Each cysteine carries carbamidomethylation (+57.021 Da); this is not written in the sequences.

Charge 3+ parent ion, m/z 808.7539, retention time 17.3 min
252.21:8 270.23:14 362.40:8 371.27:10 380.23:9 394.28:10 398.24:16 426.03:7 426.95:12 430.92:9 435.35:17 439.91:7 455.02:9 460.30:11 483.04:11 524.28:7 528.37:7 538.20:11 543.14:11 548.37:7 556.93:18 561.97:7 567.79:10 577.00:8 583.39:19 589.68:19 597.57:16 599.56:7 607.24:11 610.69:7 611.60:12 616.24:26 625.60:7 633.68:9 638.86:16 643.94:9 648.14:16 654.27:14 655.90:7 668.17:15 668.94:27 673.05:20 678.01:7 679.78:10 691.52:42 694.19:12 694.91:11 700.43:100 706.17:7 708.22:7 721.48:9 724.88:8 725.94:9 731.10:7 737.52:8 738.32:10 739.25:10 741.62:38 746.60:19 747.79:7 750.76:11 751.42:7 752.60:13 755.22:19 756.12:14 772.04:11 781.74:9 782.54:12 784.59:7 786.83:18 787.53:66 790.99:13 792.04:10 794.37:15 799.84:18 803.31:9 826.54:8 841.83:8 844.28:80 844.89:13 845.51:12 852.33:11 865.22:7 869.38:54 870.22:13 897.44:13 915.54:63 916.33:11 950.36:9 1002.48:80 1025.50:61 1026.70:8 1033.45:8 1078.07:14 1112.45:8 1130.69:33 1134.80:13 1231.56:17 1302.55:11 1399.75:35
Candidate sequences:
1. GVPKTQQSAQPATQSAGPTETLAR - 0.99
Monoisotopic mass: 2423.2405 Da
Mass error: -0.2 ppm
Intensity explained: 46%
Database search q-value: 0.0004
Protein match: Adenylate kinase (let-754, P34346)
Position in protein: 2-25
Ions assigned: 700.43 [y14(2+)]; 844.28 [y8]; 1002.48 [y10]; 787.53 [y7]; 915.54 [y9]; 1025.50 [b10]; 691.52 [y14-H2O(2+)]; 1399.75 [y14]; 1130.69 [y11]; 616.24 [y12(2+)]; 746.60 [b15-H2O(2+)]; 799.84 [y16(2+)]; 1231.56 [y12]; 597.57 [b12(2+)]; 648.14 [b13(2+)]; 897.44 [b9]; 790.99 [b16(2+) or y16-H2O(2+)]; 1134.80 [y22(2+)]; 1302.55 [y13]; 460.30 [y4]; 394.28 [y7(2+)]; 721.48 [b7-H2O]; 1033.45 [b21(2+)]; 561.97 [b11(2+)]

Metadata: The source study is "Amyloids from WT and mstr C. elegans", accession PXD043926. Organism(s): Caenorhabditis elegans. The sample: strain: N2; genotype: wild type; material: whole worms; time: young adult; extract: amyloid enrichment (water-recovered, NaCl-precipitated insoluble fraction). Peptides were generated by digestion with trypsin. Precursors were fragmented using HCD; instrument: Orbitrap Fusion Lumos. MS2 resolution: low (0.5 m/z tolerance).